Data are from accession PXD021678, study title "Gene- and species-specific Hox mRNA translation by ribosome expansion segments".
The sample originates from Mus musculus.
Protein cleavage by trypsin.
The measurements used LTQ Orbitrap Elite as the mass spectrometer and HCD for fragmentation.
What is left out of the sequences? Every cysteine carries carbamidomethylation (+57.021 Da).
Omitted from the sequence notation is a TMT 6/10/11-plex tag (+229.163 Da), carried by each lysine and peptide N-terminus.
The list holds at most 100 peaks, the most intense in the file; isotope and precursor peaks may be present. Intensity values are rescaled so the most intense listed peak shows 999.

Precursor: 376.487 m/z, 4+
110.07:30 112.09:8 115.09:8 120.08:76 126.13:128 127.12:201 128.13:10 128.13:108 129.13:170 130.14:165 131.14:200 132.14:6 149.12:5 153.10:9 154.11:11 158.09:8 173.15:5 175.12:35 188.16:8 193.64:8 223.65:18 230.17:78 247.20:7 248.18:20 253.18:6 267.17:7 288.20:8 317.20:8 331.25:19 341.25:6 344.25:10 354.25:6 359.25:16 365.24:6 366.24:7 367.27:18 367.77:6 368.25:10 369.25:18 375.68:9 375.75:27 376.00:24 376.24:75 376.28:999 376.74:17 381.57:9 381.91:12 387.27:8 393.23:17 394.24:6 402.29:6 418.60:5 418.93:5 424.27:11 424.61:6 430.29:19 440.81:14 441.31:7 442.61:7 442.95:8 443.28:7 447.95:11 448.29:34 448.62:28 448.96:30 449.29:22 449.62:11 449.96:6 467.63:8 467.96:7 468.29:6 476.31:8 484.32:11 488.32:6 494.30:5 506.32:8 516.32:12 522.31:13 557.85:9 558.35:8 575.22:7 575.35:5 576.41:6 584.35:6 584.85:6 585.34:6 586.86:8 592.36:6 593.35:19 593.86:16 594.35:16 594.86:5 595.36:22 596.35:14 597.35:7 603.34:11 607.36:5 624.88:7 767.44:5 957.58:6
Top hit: VRLHPFHVIR, fairly high
Modified residues: only the fixed ones | Chemical formula: C68[13C]4H116N21[15N]O13 | Bond coverage: 4 of 9 | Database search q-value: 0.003
Marked peaks: 127.12 is reporter, 131.14 is reporter, 129.13 is reporter, 130.14 is reporter, 126.13 is reporter, 128.13 is reporter, 230.17 is whole tag, 120.08 is immonium F, 175.12 is y1, 110.07 is immonium H, 128.13 is reporter, 368.25 is b4^2, 112.09 is immonium R-17, 158.09 is y1-17, 506.32 is y4-18, 288.20 is y2, 387.27 is y3, 132.14 is reporter M+1